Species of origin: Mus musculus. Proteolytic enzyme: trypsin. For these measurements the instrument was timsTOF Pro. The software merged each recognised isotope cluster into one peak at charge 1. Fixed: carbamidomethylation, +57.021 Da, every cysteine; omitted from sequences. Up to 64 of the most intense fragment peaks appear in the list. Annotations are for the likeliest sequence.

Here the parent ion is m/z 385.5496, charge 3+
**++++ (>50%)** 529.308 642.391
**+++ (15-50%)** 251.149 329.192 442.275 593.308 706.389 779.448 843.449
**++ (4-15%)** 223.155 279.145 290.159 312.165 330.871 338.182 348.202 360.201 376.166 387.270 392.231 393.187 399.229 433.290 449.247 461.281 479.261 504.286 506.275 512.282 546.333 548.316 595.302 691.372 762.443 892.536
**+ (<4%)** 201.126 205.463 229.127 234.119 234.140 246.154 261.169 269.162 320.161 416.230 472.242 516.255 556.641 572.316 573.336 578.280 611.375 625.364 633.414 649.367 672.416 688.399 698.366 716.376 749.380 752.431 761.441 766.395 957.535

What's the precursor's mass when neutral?
Mass (neutral) 1153.627 Da, computed as (m/z − 1.00728) × 3.

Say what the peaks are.
246.154 (y2), 393.187 (y3), 506.275 (y4), 593.308 (y5), 706.389 (y6), 843.449 (y7), 449.247 (b4), 649.367 (b6), 762.443 (b7), 229.127 (y2-NH3), 329.192 (y3-CH4SO), 376.166 (y3-NH3), 442.275 (y4-CH4SO), 529.308 (y5-CH4SO), 642.391 (y6-CH4SO), 779.448 (y7-CH4SO), 892.536 (y8-CH4SO), 338.182 (internal-HLS), 348.202 (internal-PLH), 548.316 (internal-PLHLS)

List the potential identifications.
TPLHLSIM(+15.99)AR, probability 0.99

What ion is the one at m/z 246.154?
At m/z 246.154 the ion is y2, which denotes the last 2 residues (AR), charge 1+.

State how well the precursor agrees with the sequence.
Since the calculated m/z is 385.5499, the error works out to -0.7 ppm.